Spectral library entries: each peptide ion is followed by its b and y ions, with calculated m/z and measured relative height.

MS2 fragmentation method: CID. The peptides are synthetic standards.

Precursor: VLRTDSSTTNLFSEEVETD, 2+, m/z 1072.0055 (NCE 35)
1) 364.135|36 [y_3]
2) 369.261|32 [b_3]
3) 463.203|65 [y_4]
4) 470.309|17 [b_4]
5) 481.251|11 [b_9(2+)]
6) 538.273|25 [b_10(2+)]
7) 585.336|140 [b_5]
8) 592.246|149 [y_5]
9) 668.349|12 [b_12(2+)]
10) 672.367|82 [b_6]
11) 721.289|173 [y_6]
12) 759.400|96 [b_7]
13) 776.386|49 [b_14(2+)]
14) 808.321|249 [y_7]
15) 840.907|150 [b_15(2+)]
16) 860.447|171 [b_8]
17) 890.442|268 [b_16(2+)]
18) 954.963|926 [b_17(2+)]
19) 955.389|926 [y_8]
20) 961.495|194 [b_9]
21) 1005.487|515 [b_18(2+)]
22) 1022.471|51 [y_18(2+)]
23) 1075.538|35 [b_10]
24) 1182.516|58 [y_10]
25) 1188.622|763 [b_11]
26) 1283.564|68 [y_11]
27) 1335.690|999 [b_12]
28) 1384.611|52 [y_12]
29) 1422.722|190 [b_13]
30) 1471.643|32 [y_13]
31) 1551.765|322 [b_14]
32) 1558.676|52 [y_14]
33) 1673.702|3 [y_15]
34) 1680.807|244 [b_15]
35) 1774.750|30 [y_16]
36) 1779.876|326 [b_16]
37) 1908.919|24 [b_17]
38) 1930.851|8 [y_17]

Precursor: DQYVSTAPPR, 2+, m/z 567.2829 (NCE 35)
1) 175.119|8 [y_1]
2) 244.093|104 [b_2]
3) 272.172|15 [y_2]
4) 364.208|12 [y_7(2+)]
5) 369.224|999 [y_3]
6) 407.156|119 [b_3]
7) 440.262|114 [y_4]
8) 445.740|4 [y_8(2+)]
9) 506.225|268 [b_4]
10) 509.769|3 [y_9(2+)]
11) 541.309|75 [y_5]
12) 593.257|44 [b_5]
13) 628.341|381 [y_6]
14) 694.304|43 [b_6]
15) 727.410|147 [y_7]
16) 765.341|540 [b_7]
17) 862.394|15 [b_8]
18) 890.473|199 [y_8]
19) 959.447|4 [b_9]

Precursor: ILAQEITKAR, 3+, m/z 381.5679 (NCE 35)
1) 175.119|1 [y_1]
2) 187.629|1 [y_3(2+)]
3) 227.175|105 [b_2]
4) 238.153|1 [y_4(2+)]
5) 246.156|1 [y_2]
6) 294.695|4 [y_5(2+)]
7) 298.213|3 [b_3]
8) 359.216|4 [y_6(2+)]
9) 374.251|1 [y_3]
10) 423.246|12 [y_7(2+)]
11) 426.271|1 [b_4]
12) 458.764|999 [y_8(2+)]
13) 475.299|4 [y_4]
14) 484.792|1 [b_9(2+)]
15) 515.306|130 [y_9(2+)]
16) 555.314|2 [b_5]
17) 588.383|2 [y_5]
18) 668.398|1 [b_6]
19) 717.425|5 [y_6]
20) 769.445|1 [b_7]
21) 845.484|1 [y_7]

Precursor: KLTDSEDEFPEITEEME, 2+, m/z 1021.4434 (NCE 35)
1) 343.234|4 [b_3]
2) 408.144|24 [y_3]
3) 458.261|14 [b_4]
4) 533.240|2 [b_9(2+)]
5) 537.186|22 [y_4]
6) 545.293|11 [b_5]
7) 581.767|4 [b_10(2+)]
8) 638.234|125 [y_5]
9) 646.288|12 [b_11(2+)]
10) 674.336|59 [b_6]
11) 702.830|17 [b_12(2+)]
12) 751.318|52 [y_6]
13) 753.354|17 [b_13(2+)]
14) 789.362|65 [b_7]
15) 817.875|38 [b_14(2+)]
16) 880.360|29 [y_7]
17) 882.397|312 [b_15(2+)]
18) 918.405|364 [b_8]
19) 947.917|338 [b_16(2+)]
20) 977.413|964 [y_8]
21) 1065.474|999 [b_9]
22) 1124.482|306 [y_9]
23) 1162.526|30 [b_10]
24) 1253.524|31 [y_10]
25) 1291.569|123 [b_11]
26) 1368.551|44 [y_11]
27) 1404.653|478 [b_12]
28) 1497.594|13 [y_12]
29) 1505.701|100 [b_13]
30) 1584.626|15 [y_13]
31) 1634.743|84 [b_14]
32) 1699.653|7 [y_14]
33) 1763.786|75 [b_15]
34) 1800.700|10 [y_15]
35) 1894.826|2 [b_16]
36) 1913.784|1 [y_16]

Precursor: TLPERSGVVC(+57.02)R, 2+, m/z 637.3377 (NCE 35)
1) 215.139|33 [b_2]
2) 312.192|6 [b_3]
3) 335.150|57 [y_2]
4) 339.174|6 [y_6(2+)]
5) 417.224|946 [y_7(2+)]
6) 420.732|14 [b_8(2+)]
7) 434.218|100 [y_3]
8) 441.234|11 [b_4]
9) 470.267|14 [b_9(2+)]
10) 481.745|36 [y_8(2+)]
11) 530.272|999 [y_9(2+)]
12) 533.286|44 [y_4]
13) 550.282|24 [b_10(2+)]
14) 586.814|98 [y_10(2+)]
15) 590.308|189 [y_5]
16) 597.336|146 [b_5]
17) 677.340|482 [y_6]
18) 684.367|45 [b_6]
19) 741.389|51 [b_7]
20) 833.441|20 [y_7]
21) 840.457|125 [b_8]
22) 939.526|200 [b_9]
23) 962.484|11 [y_8]
24) 1059.536|44 [y_9]
25) 1099.556|176 [b_10]

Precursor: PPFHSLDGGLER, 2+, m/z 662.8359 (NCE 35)
1) 195.113|6 [b_2]
2) 304.162|9 [y_2]
3) 323.661|5 [y_6(2+)]
4) 340.182|8 [b_6(2+)]
5) 342.181|62 [b_3]
6) 417.246|18 [y_3]
7) 426.206|23 [b_8(2+)]
8) 454.717|17 [b_9(2+)]
9) 474.267|35 [y_4]
10) 479.240|117 [b_4]
11) 492.249|195 [y_9(2+)]
12) 511.259|11 [b_10(2+)]
13) 531.289|999 [y_5]
14) 565.783|135 [y_10(2+)]
15) 566.272|56 [b_5]
16) 614.309|568 [y_11(2+)]
17) 646.315|152 [y_6]
18) 679.356|47 [b_6]
19) 759.400|163 [y_7]
20) 794.383|719 [b_7]
21) 846.432|415 [y_8]
22) 851.405|14 [b_8]
23) 908.426|29 [b_9]
24) 983.490|210 [y_9]
25) 1021.510|53 [b_10]
26) 1130.559|146 [y_10]
27) 1150.553|168 [b_11]
28) 1227.612|56 [y_11]